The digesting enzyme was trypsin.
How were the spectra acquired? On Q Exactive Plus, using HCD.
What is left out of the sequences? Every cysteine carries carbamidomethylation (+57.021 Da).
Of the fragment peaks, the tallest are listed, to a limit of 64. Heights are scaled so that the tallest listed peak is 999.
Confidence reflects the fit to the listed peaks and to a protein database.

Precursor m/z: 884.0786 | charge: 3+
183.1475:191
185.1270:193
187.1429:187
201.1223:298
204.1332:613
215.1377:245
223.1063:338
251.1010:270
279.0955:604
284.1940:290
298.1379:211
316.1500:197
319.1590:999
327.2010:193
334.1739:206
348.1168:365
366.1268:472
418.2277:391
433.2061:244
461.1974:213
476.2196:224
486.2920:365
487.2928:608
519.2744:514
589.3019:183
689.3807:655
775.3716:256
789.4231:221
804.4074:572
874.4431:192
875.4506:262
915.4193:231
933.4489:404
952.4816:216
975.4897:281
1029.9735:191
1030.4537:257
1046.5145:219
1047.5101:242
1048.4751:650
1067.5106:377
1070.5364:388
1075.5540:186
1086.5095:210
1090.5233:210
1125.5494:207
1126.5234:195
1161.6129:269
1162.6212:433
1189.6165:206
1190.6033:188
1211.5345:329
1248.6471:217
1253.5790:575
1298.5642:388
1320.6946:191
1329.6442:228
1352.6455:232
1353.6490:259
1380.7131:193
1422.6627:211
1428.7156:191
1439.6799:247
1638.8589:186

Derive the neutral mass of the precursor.
Neutral mass = 3 × (m/z − 1.00728) = 2649.214 Da.

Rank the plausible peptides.
YDSILGRFN[Deamidated]GEVSYDEDGITVN[Deamidated]GK
Estimated probability: 98%

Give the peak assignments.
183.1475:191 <none>
185.1270:193 <none>
187.1429:187 <int(IT-CO)>
201.1223:298 <int(SI)>
204.1332:613 <y2>
215.1377:245 <int(IT)>
223.1063:338 <none>
251.1010:270 <a2>
279.0955:604 <b2>
284.1940:290 <int(ILG)>
298.1379:211 <int(DSI-H2O)>
316.1500:197 <int(DSI)>
319.1590:999 <y3>
327.2010:193 <none>
334.1739:206 <none>
348.1168:365 <b3-H2O>
366.1268:472 <b3>
418.2277:391 <y4>
433.2061:244 <none>
461.1974:213 <b4-H2O>
476.2196:224 <int(GRFN[Deamidated])>
486.2920:365 <none>
487.2928:608 <none>
519.2744:514 <y5>
589.3019:183 <none>
689.3807:655 <y7>
775.3716:256 <none>
789.4231:221 <none>
804.4074:572 <y8>
874.4431:192 <none>
875.4506:262 <none>
915.4193:231 <none>
933.4489:404 <y9>
952.4816:216 <b8>
975.4897:281 <none>
1029.9735:191 <y19++>
1030.4537:257 <y10-H2O>
1046.5145:219 <none>
1047.5101:242 <none>
1048.4751:650 <y10>
1067.5106:377 <b9>
1070.5364:388 <none>
1075.5540:186 <none>
1086.5095:210 <y20++>
1090.5233:210 <none>
1125.5494:207 <none>
1126.5234:195 <none>
1161.6129:269 <none>
1162.6212:433 <none>
1189.6165:206 <none>
1190.6033:188 <none>
1211.5345:329 <y11>
1248.6471:217 <none>
1253.5790:575 <b11>
1298.5642:388 <y12>
1320.6946:191 <none>
1329.6442:228 <none>
1352.6455:232 <b12>
1353.6490:259 <b12 M+1>
1380.7131:193 <none>
1422.6627:211 <b13-NH3>
1428.7156:191 <none>
1439.6799:247 <b13>
1638.8589:186 <none>

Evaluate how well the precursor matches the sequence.
The error is +2.2 ppm relative to the theoretical m/z of 884.0767.

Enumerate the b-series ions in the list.
b2, b3, b8, b9, b11, b12 and b13.

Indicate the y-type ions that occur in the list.
y2, y3, y4, y5, y7, y8, y9, y10, y11, y12, y19 and y20.